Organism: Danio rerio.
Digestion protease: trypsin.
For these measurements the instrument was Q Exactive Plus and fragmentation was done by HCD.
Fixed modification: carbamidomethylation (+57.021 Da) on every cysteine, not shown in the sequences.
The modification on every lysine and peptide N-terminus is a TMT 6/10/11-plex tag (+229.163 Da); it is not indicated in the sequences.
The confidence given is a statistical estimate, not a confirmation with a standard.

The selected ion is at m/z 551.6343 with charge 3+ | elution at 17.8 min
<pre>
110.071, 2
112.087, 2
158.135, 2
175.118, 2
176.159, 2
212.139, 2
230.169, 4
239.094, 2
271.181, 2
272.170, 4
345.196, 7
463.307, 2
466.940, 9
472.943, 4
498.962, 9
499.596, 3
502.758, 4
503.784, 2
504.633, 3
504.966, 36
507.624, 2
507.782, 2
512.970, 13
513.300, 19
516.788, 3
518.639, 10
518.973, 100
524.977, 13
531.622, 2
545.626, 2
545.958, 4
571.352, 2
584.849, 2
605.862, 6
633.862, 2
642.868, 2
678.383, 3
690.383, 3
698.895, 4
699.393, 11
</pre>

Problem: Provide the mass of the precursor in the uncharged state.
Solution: M = (m/z − 1.00728) × 3 = 1651.881 Da.

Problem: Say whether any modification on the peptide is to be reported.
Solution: Yes, phosphorylation on S2.

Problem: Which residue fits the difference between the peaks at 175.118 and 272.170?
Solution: Difference 97.052, in line with proline (P) (residue mass 97.053).

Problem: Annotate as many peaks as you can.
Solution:
- 518.973: p-H3PO4 3+
- 345.196: b1
- 605.862: y8-H3PO4 2+
- 545.958: p-NH3 3+
- 230.169: tag ion
- 272.170: y2
- 545.626: p-H2O 3+
- 175.118: y1
- 271.181: y4 2+
- 112.087: Imm-R-NH3
- 571.352: y7 2+
- 507.782: b5-H3PO4 2+

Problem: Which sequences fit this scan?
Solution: DS[+79.9663]KNELRPR
Reliability: very strong

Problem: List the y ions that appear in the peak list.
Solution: y1, y2, y4 and y7.

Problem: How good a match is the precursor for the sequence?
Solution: Expected m/z 551.6344; deviation -0.1 ppm.

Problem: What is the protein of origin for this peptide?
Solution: Na(+)/H(+) exchange regulatory cofactor NHE-RF (nherf1a, Q7ZVX1), residues 152 to 160.